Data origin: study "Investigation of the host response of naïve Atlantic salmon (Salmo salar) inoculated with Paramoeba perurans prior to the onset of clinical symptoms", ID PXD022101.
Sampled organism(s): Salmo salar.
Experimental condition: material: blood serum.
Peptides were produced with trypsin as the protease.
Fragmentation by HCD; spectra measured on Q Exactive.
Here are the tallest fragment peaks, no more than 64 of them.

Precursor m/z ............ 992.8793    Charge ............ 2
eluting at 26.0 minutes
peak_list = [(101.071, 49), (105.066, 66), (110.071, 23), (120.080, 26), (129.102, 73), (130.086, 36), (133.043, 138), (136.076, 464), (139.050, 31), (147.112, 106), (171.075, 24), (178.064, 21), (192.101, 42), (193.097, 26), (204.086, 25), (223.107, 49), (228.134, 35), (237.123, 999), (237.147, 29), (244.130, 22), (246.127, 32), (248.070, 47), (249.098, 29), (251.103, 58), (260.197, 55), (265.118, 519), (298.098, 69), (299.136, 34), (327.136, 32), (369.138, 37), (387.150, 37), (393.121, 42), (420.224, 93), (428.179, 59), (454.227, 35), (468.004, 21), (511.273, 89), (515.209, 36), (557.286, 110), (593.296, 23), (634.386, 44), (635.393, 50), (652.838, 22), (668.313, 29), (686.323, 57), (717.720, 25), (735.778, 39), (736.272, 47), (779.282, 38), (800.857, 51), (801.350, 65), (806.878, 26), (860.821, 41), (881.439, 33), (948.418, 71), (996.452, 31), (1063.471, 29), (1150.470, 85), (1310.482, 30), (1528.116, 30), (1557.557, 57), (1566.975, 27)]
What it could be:
1. TYYSC(+57.02)C(+57.02)SDFDEHC(+57.02)LK, 0.99
Modified residues: carbamidomethylation on C5, carbamidomethylation on C6 and carbamidomethylation on C13
Backbone bonds with an ion: 13 of 14
Order not fixed by the main ion series: T1-Y2
Fragment matches: 147.112 = y1; 260.197 = y2; 420.224 = y3; 557.286 = y4; 686.323 = y5; 801.350 = y6; 948.418 = y7; 1063.471 = y8; 1150.470 = y9; 1310.482 = y10; 735.778 = y11++; 1557.557 = y12; 779.282 = y12++; 860.821 = y13++; 265.118 = b2; 428.179 = b3; 515.209 = b4; 129.102 = y1-H2O; 130.086 = y1-NH3; 668.313 = y5-H2O; 237.123 = a2; 223.107 = int YS-CO; 248.070 = int SC(+57.02); 251.103 = int YS; 110.071 = H immonium; 120.080 = F immonium; 133.043 = C(cam) immonium; 136.076 = Y immonium